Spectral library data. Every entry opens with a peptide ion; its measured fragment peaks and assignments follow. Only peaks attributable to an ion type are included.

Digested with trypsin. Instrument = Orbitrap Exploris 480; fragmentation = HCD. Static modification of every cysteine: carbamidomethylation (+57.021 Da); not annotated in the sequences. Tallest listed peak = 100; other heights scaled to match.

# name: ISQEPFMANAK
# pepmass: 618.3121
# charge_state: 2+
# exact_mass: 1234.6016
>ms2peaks
* 1122.522[18] "y10"
* 1035.496[15] "y9"
* 1018.467[9] "b9"
* 907.435[26] "y8"
* 889.422[11] "y8-H2O"
* 778.390[100] "y7"
* 681.337[8] "y6"
* 534.269[9] "y5"
* 518.254[25] "y9^2"
* 509.244[18] "y9-H2O^2"
* 403.229[11] "y4"
* 389.698[15] "y7^2"
* 345.139[11] "SQE internal"
* 332.193[7] "y3"
* 311.171[11] "b3-H2O"
* 201.123[11] "b2"
* 173.128[11] "a2"
* 147.112[18] "y1"
* 129.102[25] "y1-H2O"
* 120.081[13] "immonium F"
* 101.071[57] "immonium Q"
Probability correct: 90%

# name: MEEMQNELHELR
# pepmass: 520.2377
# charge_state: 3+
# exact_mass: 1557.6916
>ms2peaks
* 1038.540[14] "y8"
* 910.468[28] "y7"
* 893.452[14] "y7-NH3"
* 796.428[19] "y6"
* 714.329[14] "y11^2"
* 667.388[24] "y5"
* 649.809[18] "y10^2"
* 640.804[21] "y10-H2O^2"
* 585.289[21] "y9^2"
* 554.303[39] "y4"
* 511.258[35] "y8-NH3^2"
* 510.765[15] "y8-H2O^2"
* 417.243[17] "y3"
* 288.203[48] "y2"
* 261.089[32] "b2"
* 233.094[60] "a2"
* 175.119[34] "y1"
* 110.071[33] "immonium H"
* 104.053[100] "immonium M"
* 102.055[23] "immonium E"
* 101.071[17] "immonium Q"
Probability correct: 99%